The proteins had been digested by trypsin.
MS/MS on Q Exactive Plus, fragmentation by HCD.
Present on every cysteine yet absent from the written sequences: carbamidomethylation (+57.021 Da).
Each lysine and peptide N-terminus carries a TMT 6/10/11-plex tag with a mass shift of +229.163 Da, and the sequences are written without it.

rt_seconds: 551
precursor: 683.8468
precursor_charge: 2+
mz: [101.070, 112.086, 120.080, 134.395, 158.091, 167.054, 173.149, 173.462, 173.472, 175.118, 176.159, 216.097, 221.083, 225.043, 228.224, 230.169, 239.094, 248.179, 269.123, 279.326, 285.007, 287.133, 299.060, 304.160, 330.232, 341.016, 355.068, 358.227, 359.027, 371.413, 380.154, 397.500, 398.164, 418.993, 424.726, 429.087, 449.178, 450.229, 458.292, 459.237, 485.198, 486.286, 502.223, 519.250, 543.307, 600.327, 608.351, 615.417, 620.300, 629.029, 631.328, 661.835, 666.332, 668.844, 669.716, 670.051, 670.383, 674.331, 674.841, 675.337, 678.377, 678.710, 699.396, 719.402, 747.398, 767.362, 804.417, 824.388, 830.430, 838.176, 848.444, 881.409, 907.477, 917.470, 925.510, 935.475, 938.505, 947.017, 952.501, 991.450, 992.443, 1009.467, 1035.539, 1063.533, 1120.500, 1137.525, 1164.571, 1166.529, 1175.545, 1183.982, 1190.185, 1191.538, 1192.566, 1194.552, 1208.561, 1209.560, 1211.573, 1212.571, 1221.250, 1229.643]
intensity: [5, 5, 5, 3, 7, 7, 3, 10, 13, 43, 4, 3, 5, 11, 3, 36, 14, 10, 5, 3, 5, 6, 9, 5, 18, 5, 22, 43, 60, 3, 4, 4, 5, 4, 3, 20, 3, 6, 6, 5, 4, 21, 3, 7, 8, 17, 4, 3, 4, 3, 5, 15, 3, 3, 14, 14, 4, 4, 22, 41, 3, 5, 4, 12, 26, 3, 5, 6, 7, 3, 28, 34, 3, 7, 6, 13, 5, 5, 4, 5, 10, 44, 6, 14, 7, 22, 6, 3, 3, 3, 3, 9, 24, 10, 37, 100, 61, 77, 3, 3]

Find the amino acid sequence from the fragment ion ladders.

The precursor appears at m/z 683.8468 with charge 2+; its neutral mass is 1365.679 Da.

y series | from C-terminus | start H2O + H+ (19.018):
y1 175.118: +156.100 = R
y2 304.160: +129.042 = E
y4 519.250: +215.090 = a gap consistent with N + T, or Q + S
y5 620.300: +101.050 = T
y6 767.362: +147.062 = F
y7 824.388: +57.026 = G
y8 881.409: +57.021 = G
y9 1009.467: +128.058 = Q
Mass difference, last y ion to MH+: 357.22 = Q with the terminal +229.16

Take a proton (1.007) as the start and read the b series from the N-terminus:
b1 358.227: +357.220 = Q with the terminal +229.16
b2 486.286: +128.059 = Q
b3 543.307: +57.021 = G
b4 600.327: +57.020 = G
b5 747.398: +147.071 = F
b6 848.444: +101.046 = T
b7 935.475: +87.031 = S
b8 1063.533: +128.058 = Q
b9 1192.566: +129.033 = E
End of the b ladder to MH+ - H2O: 156.11 = R

QQGGFTSQER is the matched peptide, and its calculated mass is 1365.684 Da.

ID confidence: very high, 99%
Fragment ions: {"101.070": "imm(Q)", "112.086": "imm(R-NH3)", "120.080": "imm(F)", "158.091": "y1-NH3", "175.118": "y1", "230.169": "cleaved tag", "287.133": "y2-NH3", "304.160": "y2", "330.232": "a1", "358.227": "b1", "458.292": "a2", "486.286": "b2", "502.223": "y4-NH3", "519.250": "y4", "543.307": "b3", "600.327": "b4", "620.300": "y5", "674.841": "precursor-H2O++", "675.337": "precursor-NH3++", "719.402": "a5", "747.398": "b5", "767.362": "y6", "824.388": "y7", "830.430": "b6-H2O", "848.444": "b6", "881.409": "y8", "907.477": "a7", "917.470": "b7-H2O", "935.475": "b7", "991.450": "y9-H2O", "992.443": "y9-NH3", "1009.467": "y9", "1035.539": "a8", "1063.533": "b8", "1175.545": "b9-NH3", "1192.566": "b9"}